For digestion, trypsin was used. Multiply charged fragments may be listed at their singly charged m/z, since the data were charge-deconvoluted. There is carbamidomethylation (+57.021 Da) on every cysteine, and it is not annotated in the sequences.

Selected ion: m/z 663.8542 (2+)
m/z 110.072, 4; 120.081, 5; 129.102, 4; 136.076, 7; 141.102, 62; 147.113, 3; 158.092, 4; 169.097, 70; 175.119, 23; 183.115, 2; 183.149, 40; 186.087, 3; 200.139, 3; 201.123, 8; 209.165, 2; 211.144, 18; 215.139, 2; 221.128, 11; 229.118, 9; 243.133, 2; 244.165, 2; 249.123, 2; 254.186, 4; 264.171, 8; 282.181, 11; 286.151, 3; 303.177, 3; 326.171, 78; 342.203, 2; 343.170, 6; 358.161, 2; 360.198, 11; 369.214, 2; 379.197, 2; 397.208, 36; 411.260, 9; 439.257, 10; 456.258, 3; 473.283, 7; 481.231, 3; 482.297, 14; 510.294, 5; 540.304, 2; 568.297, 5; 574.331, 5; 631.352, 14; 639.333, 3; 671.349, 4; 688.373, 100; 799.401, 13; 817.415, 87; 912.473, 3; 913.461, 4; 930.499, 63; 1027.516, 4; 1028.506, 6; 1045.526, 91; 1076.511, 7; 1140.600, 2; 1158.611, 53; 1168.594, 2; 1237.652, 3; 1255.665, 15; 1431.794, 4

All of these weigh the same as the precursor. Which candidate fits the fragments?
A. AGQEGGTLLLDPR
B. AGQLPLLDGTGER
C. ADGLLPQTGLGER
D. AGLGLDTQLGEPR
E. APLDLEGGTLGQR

Option E, APLDLEGGTLGQR. Count of matched b and y ions: 2 for A, 2 for B, 2 for C, 2 for D and 17 for E.

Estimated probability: 99%
Explained peaks:
141.102,a2
158.092,y1-NH3
169.097,b2
175.119,y1
183.149,internal PL-CO
186.087,internal GQ
201.123,internal LD-CO
211.144,internal PL
215.139,internal TL
229.118,internal LD
243.133,internal LE
254.186,a3
264.171,b3-H2O
282.181,b3
286.151,y2-NH3
303.177,y2
326.171,internal PLD
342.203,internal LDL
343.170,y3-NH3
358.161,internal DLE
360.198,y3
369.214,a4
379.197,b4-H2O
397.208,b4
439.257,internal PLDL
456.258,y4-NH3
473.283,y4
482.297,a5
510.294,b5
568.297,internal PLDLE
574.331,y5
631.352,y6
639.333,b6
671.349,y7-NH3
688.373,y7
799.401,y8-H2O
817.415,y8
930.499,y9
1027.516,y10-H2O
1028.506,y10-NH3
1045.526,y10
1140.600,y11-H2O
1158.611,y11
1237.652,y12-H2O
1255.665,y12